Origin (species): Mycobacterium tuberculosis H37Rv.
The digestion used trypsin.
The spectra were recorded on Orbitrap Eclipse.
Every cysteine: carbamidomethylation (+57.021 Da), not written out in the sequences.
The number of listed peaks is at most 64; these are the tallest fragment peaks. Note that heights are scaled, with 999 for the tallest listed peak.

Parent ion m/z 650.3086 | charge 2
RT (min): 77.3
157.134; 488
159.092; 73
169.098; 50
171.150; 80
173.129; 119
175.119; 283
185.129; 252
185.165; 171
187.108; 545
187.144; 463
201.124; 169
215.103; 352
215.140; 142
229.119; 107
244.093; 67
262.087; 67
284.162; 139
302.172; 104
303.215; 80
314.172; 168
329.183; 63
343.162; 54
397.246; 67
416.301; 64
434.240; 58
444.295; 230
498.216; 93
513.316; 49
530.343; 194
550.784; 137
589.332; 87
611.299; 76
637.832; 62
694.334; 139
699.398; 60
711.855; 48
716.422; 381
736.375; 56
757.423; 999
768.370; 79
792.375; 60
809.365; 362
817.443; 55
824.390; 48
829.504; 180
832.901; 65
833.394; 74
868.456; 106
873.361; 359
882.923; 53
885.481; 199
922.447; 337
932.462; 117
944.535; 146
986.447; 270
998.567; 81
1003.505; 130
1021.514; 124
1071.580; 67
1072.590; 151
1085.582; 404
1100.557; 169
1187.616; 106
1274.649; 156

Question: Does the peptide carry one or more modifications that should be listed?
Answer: Yes, specifically oxidation on M6.

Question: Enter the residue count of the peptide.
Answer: Its length is 10 residues.

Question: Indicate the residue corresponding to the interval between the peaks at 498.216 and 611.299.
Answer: With a residue mass of 113.084, leucine or isoleucine (L/I) matches the gap of 113.083.

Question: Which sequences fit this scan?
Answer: DVVIDM[Oxidation]LCYR
Confidence: 99%

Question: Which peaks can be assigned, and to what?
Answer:
y1	175.119
a2	187.108
b2	215.103
b3	314.172
y3	498.216
y4	611.299
y5-CH4SO	694.334
y6-CH4SO	809.365
y6	873.361
y7-CH4SO	922.447
y7	986.447
y8-CH4SO	1021.514
Further peaks fit a co-eluting peptide: ALVENM[Oxidation]SDQDIWNLKR (3+), giving b2 185.129, y2 303.215, y3 416.301, y4 530.343, y5 716.422, y6 829.504, y7 944.535, y8 1072.590, y9 1187.616, y10 1274.649